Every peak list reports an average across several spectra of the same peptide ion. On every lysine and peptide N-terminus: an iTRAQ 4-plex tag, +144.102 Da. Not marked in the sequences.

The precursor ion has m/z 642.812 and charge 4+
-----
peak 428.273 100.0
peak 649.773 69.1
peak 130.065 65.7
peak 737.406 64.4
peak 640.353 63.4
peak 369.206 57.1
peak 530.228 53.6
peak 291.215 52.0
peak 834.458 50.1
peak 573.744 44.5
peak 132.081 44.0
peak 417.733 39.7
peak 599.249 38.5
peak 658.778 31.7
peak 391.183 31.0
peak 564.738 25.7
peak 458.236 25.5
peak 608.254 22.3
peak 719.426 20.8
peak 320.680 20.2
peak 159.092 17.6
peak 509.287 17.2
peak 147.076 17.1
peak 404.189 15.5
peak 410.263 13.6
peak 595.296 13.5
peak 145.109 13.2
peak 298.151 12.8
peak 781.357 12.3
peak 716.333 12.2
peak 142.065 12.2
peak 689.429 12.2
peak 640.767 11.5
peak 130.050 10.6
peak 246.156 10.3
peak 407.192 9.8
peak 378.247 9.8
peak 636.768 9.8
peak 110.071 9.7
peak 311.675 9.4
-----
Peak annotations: 291.22 y1 | 428.27 y2 | 640.35 y4 | 320.68 y4^2+ | 737.41 y5 | 369.21 y5^2+ | 834.46 y6 | 417.73 y6^2+ | 246.16 b1 | 458.24 b3 | 595.30 b4 | 298.15 b4^2+ | 781.36 b6 | 391.18 b6^2+ | 530.23 b8^2+ | 573.74 b9^2+ | 410.26 y2-H2O | 311.68 y4-H2O^2+ | 564.74 b9-H2O^2+ | 608.25 b10-H2O^2+ | 658.78 b11-H2O^2+ | 407.19 PPPD internal | 110.07 imm. H | 159.09 imm. W | 145.11 whole tag
Proposed sequence: TPDHADYDSSTIWTPPPDHK
Posterior probability: 0.99
Other candidates: nothing close
PTMs: only the fixed ones
Intensity explained: 69%
Bond coverage: 11 of 19

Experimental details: The sample was taken from Plasmodium falciparum. These are HCD spectra.